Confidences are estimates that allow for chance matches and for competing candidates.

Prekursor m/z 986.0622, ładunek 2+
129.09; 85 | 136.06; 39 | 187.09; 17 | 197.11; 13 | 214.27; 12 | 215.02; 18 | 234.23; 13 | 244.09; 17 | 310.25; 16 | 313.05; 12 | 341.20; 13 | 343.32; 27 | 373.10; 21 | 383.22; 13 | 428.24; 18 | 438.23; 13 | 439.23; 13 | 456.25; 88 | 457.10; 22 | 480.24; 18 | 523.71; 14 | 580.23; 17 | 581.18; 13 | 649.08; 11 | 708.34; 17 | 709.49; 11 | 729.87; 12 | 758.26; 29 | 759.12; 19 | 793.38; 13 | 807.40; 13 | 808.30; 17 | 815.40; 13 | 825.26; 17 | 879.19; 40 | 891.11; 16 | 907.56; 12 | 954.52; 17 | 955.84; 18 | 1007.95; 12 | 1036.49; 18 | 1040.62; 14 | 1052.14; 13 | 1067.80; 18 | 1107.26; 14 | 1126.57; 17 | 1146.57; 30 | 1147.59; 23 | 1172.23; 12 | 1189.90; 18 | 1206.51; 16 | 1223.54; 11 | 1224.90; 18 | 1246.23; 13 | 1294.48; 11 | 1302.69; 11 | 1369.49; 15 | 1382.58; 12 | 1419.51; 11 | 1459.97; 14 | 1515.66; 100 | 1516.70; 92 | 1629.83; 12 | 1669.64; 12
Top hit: TLKLPGSQPLEVVEAVYK
Match confidence: 99%
Lower-ranked matches: none
Mods: none
Molecular formula: C91H151N21O27
Precursor error: +0.5 ppm
Matched intensity: 54%
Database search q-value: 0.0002
Fragment assignments: y2 +YK 310.25, y4 +AV 480.24, y6 +VE 708.34, y10 1146.57, y14 1515.66, y14(2+) 758.26, y16(2+) +KL 879.19, b2 +TL 215.02, b3 +K 343.32, b4 +L 456.25, y1-H2O 129.09, b2-H2O 197.11, b4-H2O 438.23, b4-NH3 439.23, b8-NH3 808.30, a2 187.09, a4 428.24, y7 or b8-H2O 807.40, imm Y 136.06, b4 iso1 457.10, y14 iso1 1516.70

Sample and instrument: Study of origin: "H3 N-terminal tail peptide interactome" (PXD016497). The sample was obtained from Xenopus laevis. Sample conditions: material: egg extract; extract: biotinylated H3.3 N-terminal tail peptide pull-down, streptavidin beads. Proteins were proteolysed with trypsin. How were the spectra acquired? On Orbitrap Fusion, using HCD. Fragment tolerance: 0.5 m/z.